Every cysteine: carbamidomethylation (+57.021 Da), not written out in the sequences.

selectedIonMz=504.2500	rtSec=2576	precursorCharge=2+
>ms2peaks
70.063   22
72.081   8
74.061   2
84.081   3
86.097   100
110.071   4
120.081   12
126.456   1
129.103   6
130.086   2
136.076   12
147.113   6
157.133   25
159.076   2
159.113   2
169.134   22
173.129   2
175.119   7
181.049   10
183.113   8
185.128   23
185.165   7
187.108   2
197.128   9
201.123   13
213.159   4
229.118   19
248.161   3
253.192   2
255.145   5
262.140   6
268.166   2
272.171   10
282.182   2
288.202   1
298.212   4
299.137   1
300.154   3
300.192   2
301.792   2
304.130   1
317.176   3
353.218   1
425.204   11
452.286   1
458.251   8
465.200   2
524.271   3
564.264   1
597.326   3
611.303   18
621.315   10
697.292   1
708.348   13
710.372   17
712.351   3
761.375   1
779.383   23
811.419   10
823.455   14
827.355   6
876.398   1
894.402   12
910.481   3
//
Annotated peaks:
  70.063 P immonium
  86.097 L/I immonium
  136.076 Y immonium
  159.076 internal AS
  175.119 y1
  201.123 a2
  229.118 b2
  255.145 y2-NH3
  272.171 y2
  300.154 b3
  458.251 y3
  621.315 y4
  708.348 y5
  761.375 y6-H2O
  779.383 y6
  876.398 y7-H2O
  894.402 y7
Possible identities: {"LDASYWPR": "99%"}
Formula: C47H66N12O13
Monoisotopic mass: 1006.4872 Da
Matched intensity: 48%
Bonds covered: 7 of 7
Protein match: CS domain-containing protein (SMACR_02474, A0A8S8ZKS4)
Residues: 94-101
Residues the ladder does not order: none

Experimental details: This one is from Sordaria macrospora. Sample conditions: strain: R19027 (wild type); genotype: wild type; genome: PRJNA391581; material: mycelium; time: 7 days; medium: BMM liquid medium; method: trypsin digestion, pH 8. Proteolysis: trypsin.